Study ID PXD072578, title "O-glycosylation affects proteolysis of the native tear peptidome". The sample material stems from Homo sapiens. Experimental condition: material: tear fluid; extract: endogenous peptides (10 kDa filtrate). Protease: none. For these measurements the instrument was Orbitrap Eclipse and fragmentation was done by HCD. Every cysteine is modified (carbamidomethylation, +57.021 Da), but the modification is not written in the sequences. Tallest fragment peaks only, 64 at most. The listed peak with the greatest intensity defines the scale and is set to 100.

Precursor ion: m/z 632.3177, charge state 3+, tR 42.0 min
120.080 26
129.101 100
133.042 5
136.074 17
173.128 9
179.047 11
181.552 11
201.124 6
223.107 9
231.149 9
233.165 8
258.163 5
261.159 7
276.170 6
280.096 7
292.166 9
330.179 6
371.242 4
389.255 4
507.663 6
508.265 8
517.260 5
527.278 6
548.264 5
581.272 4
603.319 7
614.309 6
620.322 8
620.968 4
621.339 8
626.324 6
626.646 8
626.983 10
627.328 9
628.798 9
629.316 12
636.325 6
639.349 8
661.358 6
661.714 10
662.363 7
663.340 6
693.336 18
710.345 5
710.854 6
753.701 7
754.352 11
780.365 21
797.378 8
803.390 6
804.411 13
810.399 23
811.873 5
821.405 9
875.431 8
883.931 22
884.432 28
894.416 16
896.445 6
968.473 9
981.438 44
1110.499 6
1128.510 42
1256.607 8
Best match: KFLSYKFSNSGSRITC (secure, 99%)
Modified residues: only the fixed ones
Formula: C84H131N23O25S
Theoretical neutral mass: 1893.9407 Da
Mass error: -5.0 ppm
Explained intensity: 55%
Cleavages seen: 12 of 15
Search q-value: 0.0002
Source protein: Phospholipase A2, membrane associated (PLA2G2A, P14555)
Protein's organism: Homo sapiens
Residues whose order the peaks leave open: G11-I14
Annotated peaks:
ion	m/z
y9	981.438
y10	1128.510
y15^2 M+1	884.432
imm F	120.080
y14^2	810.399
y15^2	883.931
y7	780.365
y6	693.336
imm Y	136.074
y8	894.416
y1	179.047
prec-NH3^3 M+1	626.983
internal-YK	292.166
y11^2	628.798
internal-LS-CO	173.128
b5	639.349
internal-FL-CO	233.165
b5-H2O	621.339
prec-NH3^3	626.646
y11	1256.607
internal-FL	261.159
y2	280.096
internal-LS	201.124
b2	276.170
prec-H2O^3	626.324
y10-H2O	1110.499
imm C(cam)	133.042
y12^2	710.345
b2-H2O	258.163
b3	389.255
b3-H2O	371.242